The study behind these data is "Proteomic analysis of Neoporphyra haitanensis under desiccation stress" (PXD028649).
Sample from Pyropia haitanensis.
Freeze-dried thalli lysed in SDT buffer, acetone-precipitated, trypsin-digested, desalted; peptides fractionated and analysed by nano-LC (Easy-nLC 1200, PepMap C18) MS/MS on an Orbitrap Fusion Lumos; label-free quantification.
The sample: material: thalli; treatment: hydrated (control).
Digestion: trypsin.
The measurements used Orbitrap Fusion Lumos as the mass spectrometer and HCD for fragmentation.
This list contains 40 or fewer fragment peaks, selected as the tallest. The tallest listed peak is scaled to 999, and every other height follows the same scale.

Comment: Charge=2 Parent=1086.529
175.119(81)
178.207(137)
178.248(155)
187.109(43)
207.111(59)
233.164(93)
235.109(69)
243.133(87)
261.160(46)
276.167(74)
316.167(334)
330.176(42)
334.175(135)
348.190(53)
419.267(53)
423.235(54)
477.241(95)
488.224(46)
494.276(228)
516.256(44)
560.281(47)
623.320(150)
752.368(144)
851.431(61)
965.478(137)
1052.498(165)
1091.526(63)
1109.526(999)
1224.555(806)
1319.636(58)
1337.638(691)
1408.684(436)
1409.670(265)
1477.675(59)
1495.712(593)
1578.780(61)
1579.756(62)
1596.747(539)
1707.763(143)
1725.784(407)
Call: VSFIETSALDGSNVEEAFTR
ID confidence: near certain
Calculated mass: 2171.0382 Da
Neutral mass: 2171.043 Da
Stretches of unproven order: V1-S2
Annotated peaks: y10 1109.526 | y11 1224.555 | y12 1337.638 | y14 1495.712 | y15 1596.747 | y13 1408.684 | y16 1725.784 | b3-H2O 316.167 | y4 494.276 | y9 1052.498 | y5 623.320 | y6 752.368 | y16-H2O 1707.763 | y8 965.478 | b3 334.175 | y4-NH3 477.241 | int(FI-CO) 233.164 | int(IE) 243.133 | y1 175.119 | y2 276.167 | int(SF) 235.109 | y10-H2O 1091.526 | y7 851.431 | y14-H2O 1477.675 | y12-H2O 1319.636 | y3 423.235 | int(SFI) 348.190 | int(FI) 261.160 | b2 187.109